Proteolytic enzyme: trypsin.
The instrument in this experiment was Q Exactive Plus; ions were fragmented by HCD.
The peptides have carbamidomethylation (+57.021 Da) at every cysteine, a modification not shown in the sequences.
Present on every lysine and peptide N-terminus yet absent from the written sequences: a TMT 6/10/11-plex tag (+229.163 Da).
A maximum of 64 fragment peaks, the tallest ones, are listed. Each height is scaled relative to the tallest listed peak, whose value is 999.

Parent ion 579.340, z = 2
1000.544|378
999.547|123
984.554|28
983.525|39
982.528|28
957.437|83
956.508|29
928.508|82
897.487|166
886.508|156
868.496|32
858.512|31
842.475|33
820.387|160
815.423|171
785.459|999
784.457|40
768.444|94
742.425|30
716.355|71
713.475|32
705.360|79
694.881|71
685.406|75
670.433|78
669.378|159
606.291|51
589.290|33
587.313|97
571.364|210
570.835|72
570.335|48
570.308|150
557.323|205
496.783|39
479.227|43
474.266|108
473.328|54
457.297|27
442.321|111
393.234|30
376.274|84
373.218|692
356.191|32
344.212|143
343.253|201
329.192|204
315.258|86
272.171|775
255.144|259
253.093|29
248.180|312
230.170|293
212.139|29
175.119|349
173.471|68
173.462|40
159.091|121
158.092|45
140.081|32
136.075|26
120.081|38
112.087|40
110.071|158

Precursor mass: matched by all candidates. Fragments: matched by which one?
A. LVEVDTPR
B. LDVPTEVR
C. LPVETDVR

A

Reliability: 99%
Marked peaks:
imm(R-NH3) 112.087
y1-NH3 158.092
y1 175.119
whole tag 230.170
y2-NH3 255.144
y2 272.171
a1 315.258
b1 343.253
y3-NH3 356.191
y3 373.218
b2 442.321
precursor-H2O++ 570.335
b3 571.364
y5 587.313
b4 670.433
y6 716.355
b5 785.459
y7 815.423
a6 858.512
b6-H2O 868.496
b6 886.508